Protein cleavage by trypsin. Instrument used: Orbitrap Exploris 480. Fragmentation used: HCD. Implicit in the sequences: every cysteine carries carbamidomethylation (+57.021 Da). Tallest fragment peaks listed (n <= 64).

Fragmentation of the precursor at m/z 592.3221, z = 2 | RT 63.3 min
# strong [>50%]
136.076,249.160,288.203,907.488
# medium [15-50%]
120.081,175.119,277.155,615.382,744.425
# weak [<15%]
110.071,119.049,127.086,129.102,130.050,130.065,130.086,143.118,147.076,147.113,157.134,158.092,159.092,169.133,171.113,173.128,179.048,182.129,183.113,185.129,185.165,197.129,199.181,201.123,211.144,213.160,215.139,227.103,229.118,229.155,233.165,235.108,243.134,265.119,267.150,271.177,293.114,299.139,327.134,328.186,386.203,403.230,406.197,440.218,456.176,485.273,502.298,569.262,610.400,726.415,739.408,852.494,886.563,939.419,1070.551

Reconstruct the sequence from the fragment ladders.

The precursor sits at m/z 592.3221 with charge 2+, so the neutral mass is 1182.630 Da.

Here is the y series, read from the C-terminus and starting from water plus a proton (19.018):
y1 175.119: +156.101 = R
y2 288.203: +113.084 = L/I
y3 403.230: +115.027 = D
y4 502.298: +99.068 = V
y5 615.382: +113.084 = L/I
y6 744.425: +129.043 = E
y7 907.488: +163.063 = Y
y8 1070.551: +163.063 = Y
Spacing between the final y ion and MH+: 113.09 = L/I

From the N-terminus, the b series, with one proton (1.007) as its origin:
b2 277.155: +276.148 = a gap that could be L/I + Y
b3 440.218: +163.063 = Y
b4 569.262: +129.044 = E

Match: LYYEIVDIR, calculated mass 1182.628 Da. The steps do not tell L from I, so the letters chosen there are not shown by the ladders.

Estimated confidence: 99%
Matched peaks: 136.076 (Imm-Y), 158.092 (y1-NH3), 175.119 (y1), 185.165 (IV-CO internal), 201.123 (DI-CO internal), 213.160 (IV internal), 215.139 (EI-CO internal), 229.118 (DI internal), 243.134 (EI internal), 249.160 (a2), 265.119 (YE-CO internal), 271.177 (y2-NH3), 277.155 (b2), 288.203 (y2), 293.114 (YE internal), 299.139 (YY-CO internal), 327.134 (YY internal), 328.186 (IVD internal), 386.203 (y3-NH3), 403.230 (y3), 406.197 (YEI internal), 440.218 (b3), 456.176 (YYE internal), 485.273 (y4-NH3), 502.298 (y4), 569.262 (b4), 615.382 (y5), 726.415 (y6-H2O), 744.425 (y6), 907.488 (y7), 1070.551 (y8)